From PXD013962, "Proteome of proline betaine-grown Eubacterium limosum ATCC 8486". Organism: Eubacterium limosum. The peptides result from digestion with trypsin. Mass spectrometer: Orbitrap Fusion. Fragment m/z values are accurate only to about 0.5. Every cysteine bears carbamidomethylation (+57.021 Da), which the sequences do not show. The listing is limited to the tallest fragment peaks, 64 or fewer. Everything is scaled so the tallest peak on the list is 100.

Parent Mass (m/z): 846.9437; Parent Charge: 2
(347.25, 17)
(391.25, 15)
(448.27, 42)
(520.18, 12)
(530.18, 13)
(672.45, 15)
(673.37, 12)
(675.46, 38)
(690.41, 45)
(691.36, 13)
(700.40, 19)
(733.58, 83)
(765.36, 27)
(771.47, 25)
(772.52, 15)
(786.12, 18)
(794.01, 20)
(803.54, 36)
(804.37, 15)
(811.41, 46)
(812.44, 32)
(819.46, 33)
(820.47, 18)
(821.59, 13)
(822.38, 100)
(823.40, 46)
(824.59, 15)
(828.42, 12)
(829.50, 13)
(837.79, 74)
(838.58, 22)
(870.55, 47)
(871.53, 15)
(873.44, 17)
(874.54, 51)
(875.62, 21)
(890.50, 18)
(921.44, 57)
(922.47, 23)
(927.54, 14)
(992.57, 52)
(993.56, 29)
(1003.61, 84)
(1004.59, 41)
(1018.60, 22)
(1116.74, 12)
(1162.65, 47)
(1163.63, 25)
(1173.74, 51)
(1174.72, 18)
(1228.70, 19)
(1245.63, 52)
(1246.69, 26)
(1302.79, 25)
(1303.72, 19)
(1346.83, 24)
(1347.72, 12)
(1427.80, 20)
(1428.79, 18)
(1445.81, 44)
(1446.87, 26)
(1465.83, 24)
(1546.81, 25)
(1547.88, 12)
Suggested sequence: NIYEGIEAQNLTVTK
Match probability: 0.99
PTMs: none | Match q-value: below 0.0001 | Measured neutral mass: 1691.873 Da | Order taken from the database: N1-I2, N10-L11
What each peak is:
347.25: y3
448.27: y4
675.46: y6
803.54: y7
874.54: y8
1003.61: y9
1116.74: y10
1173.74: y11
1302.79: y12
1465.83: y13
733.58: y13++
391.25: b3
520.18: b4
690.41: b6
819.46: b7
890.50: b8
1018.60: b9
1245.63: b11
1346.83: b12
1445.81: b13
1546.81: b14
672.45: b6-H2O
873.44: b8-NH3
1228.70: b11-NH3
1427.80: b13-H2O
837.79: parent-H2O++
691.36: b6 M+1
804.37: y7 M+1
820.47: b7 M+1
875.62: y8 M+1
1004.59: y9 M+1
1174.72: y11 M+1
1246.69: b11 M+1
1303.72: y12 M+1
1347.72: b12 M+1
1446.87: b13 M+1
1547.88: b14 M+1